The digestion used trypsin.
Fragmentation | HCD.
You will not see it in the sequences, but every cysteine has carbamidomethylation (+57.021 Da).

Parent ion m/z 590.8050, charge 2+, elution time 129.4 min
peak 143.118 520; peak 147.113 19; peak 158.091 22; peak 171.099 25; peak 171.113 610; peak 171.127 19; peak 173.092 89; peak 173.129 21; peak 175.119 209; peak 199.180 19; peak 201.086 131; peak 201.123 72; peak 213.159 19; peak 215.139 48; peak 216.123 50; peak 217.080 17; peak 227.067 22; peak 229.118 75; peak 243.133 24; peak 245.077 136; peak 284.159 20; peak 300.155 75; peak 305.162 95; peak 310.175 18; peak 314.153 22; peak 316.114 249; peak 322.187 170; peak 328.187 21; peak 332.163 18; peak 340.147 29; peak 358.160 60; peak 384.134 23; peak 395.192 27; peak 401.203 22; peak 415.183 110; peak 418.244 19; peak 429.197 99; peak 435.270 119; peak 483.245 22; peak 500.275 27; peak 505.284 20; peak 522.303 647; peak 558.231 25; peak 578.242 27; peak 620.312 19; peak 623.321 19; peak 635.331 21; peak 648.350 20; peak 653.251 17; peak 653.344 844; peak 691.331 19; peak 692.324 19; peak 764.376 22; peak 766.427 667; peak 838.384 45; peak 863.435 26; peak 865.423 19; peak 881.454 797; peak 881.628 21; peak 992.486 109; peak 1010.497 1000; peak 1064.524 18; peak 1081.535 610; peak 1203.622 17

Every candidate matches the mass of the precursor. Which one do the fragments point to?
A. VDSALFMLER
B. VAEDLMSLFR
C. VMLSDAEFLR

It's B: VAEDLMSLFR. A count of matched b and y ions gives 3 for A, 12 for B and 3 for C.

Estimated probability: 99%
Annotation: 175.12 [y1 +R], 322.19 [y2 +F], 435.27 [y3 +L], 522.30 [y4 +S], 653.34 [y5 +M], 766.43 [y6 +L], 881.45 [y7 +D], 1010.50 [y8 +E], 1081.54 [y9 +A], 171.11 [b2 +VA], 300.16 [b3 +E], 415.18 [b4 +D], 158.09 [y1-NH3], 305.16 [y2-NH3], 418.24 [y3-NH3], 635.33 [y5-H2O], 992.49 [y8-H2O], 143.12 [a2], 173.09 [int. AE-CO], 173.13 [int. SL-CO], 201.09 [int. AE], 201.12 [int. SL], 217.08 [int. ED-CO], 227.07 [int. ED-H2O], 229.12 [int. DL], 245.08 [int. ED], 314.15 [int. LMS-H2O], 316.11 [int. AED], 332.16 [int. LMS], 340.15 [int. EDL-H2O], 358.16 [int. EDL], 429.20 [int. AEDL]